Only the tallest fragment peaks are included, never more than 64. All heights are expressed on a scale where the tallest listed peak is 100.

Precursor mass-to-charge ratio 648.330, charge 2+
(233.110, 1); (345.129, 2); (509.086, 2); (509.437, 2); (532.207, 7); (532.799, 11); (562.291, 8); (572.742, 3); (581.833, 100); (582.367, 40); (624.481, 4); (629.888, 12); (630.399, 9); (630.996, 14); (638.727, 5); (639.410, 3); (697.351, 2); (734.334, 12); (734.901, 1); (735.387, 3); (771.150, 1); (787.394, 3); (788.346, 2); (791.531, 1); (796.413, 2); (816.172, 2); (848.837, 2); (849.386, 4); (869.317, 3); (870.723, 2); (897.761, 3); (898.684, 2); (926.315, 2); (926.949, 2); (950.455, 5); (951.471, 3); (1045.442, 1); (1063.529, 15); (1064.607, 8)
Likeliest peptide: VFSLDPQYLVD
Posterior probability: 90%
Elemental formula: C61H90N12O19 | Backbone bonds with an ion: 5 of 10 | Protein: Small ribosomal subunit protein RACK1 (ASC1, P38011) | Residues: 262-272 | Specificity: one end was not made by the enzyme
Peak labels: 233.110 = y(2), 849.386 = y(7), 562.291 = b(5), 787.394 = b(7), 950.455 = b(8), 1063.529 = b(9), 951.471 = b(8) isotope

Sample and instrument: organism=Saccharomyces cerevisiae. The sample: material: Rad3-protein A immunoprecipitate (TFIIH) from whole-cell extract; medium: CSM minus leucine; extract: IgG pull-down, TEV elution, trypsin digest. Protease for the digest: trypsin. Instrument | Orbitrap Eclipse. Multiply charged fragments may be listed at their singly charged m/z, since the data were charge-deconvoluted.